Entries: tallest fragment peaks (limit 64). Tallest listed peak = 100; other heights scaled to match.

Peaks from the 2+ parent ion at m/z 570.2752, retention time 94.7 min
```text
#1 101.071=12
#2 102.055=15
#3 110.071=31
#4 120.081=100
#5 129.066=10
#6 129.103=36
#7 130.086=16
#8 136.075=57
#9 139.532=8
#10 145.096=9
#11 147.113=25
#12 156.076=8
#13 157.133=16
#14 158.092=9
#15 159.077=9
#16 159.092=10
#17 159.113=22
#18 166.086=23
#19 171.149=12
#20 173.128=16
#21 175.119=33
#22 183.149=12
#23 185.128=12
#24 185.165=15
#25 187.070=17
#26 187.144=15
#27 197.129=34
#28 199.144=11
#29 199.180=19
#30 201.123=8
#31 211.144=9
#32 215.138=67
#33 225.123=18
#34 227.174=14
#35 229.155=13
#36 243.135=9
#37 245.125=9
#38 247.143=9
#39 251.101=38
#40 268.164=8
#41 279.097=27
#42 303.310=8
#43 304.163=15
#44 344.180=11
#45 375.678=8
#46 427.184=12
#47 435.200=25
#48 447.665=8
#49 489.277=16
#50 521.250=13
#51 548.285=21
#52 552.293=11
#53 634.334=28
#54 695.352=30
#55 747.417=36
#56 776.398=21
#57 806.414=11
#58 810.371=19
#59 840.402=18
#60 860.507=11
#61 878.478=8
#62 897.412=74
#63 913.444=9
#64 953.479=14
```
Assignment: EISDFLMER
Confidence: 0.99
PTMs: none
Elemental formula: C49H78N12O17S
Calculated monoisotopic mass: 1138.5329 Da
Mass error: +2.6 ppm
Bonds covered: 7 of 8
Neutral mass: 1138.536 Da
Order taken from the database: E1-I2
Fragment assignments:
102.06: a1
120.08: immonium F
158.09: y1-17
175.12: y1
215.14: a2
225.12: b2-18
243.14: b2
304.16: y2
427.18: b4-18
435.20: y3
548.29: y4
695.35: y5
810.37: y6
897.41: y7

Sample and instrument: The protease used was trypsin. The data were collected using HCD fragmentation.